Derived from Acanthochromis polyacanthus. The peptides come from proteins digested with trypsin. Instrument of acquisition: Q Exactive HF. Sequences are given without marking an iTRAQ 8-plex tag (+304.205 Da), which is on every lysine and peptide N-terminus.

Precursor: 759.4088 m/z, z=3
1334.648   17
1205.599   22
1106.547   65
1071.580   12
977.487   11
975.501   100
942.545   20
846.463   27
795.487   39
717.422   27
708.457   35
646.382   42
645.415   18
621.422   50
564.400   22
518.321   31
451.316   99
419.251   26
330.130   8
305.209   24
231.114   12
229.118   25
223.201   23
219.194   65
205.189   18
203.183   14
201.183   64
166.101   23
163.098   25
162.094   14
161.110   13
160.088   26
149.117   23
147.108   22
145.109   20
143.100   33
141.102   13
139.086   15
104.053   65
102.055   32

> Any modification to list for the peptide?
No reportable modification.

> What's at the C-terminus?
Lysine, written K.

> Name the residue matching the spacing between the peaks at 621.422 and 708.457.
Delta = 87.035; match: serine (S) (residue mass 87.032).

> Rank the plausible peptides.
NVQAEEMVEFSSGLK
How sure: 0.99

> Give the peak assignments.
975.50 b6, 451.32 y1, 104.05 imm. M, 1106.55 b7, 621.42 y3, 646.38 b3, 795.49 y5, 708.46 y4, 102.06 imm. E, 518.32 b2, 717.42 b4, 846.46 b5, 419.25 b1, 229.12 VE internal, 305.21 cleaved tag, 564.40 y2, 1205.60 b8, 942.55 y6, 1334.65 b9, 231.11 MV internal, 1071.58 y7, 330.13 AEE internal

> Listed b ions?
b1, b2, b3, b4, b5, b6, b7, b8 and b9.

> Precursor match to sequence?
Referenced to the computed m/z of 759.4066, the error is +2.9 ppm.